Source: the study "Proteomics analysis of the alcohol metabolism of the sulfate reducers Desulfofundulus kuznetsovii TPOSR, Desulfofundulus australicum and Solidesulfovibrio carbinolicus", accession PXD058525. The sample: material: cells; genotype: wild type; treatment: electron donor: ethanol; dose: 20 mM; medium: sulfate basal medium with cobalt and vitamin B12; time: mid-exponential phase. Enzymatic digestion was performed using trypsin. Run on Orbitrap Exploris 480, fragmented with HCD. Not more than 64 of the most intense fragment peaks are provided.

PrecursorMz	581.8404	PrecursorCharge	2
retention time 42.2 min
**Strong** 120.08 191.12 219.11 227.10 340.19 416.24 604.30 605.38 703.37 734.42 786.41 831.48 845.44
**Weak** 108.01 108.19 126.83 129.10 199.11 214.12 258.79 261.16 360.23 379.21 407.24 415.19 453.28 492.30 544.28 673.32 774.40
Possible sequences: {"FAIPEIIFGR": 0.99}
PTMs: none; Calculated mass: 1161.6546 Da; Precursor error: +10.0 ppm; Bonds covered: 6 of 9
Assignments:
imm. F 120.08
a2 191.12
int. PE-CO 199.11
b2 219.11
int. PE 227.10
int. IPE 340.19
y3 379.21
y7-H2O++ 407.24
y7++ 416.24
int. IPEI 453.28
y4 492.30
y5 605.38
y6 734.42
y7 831.48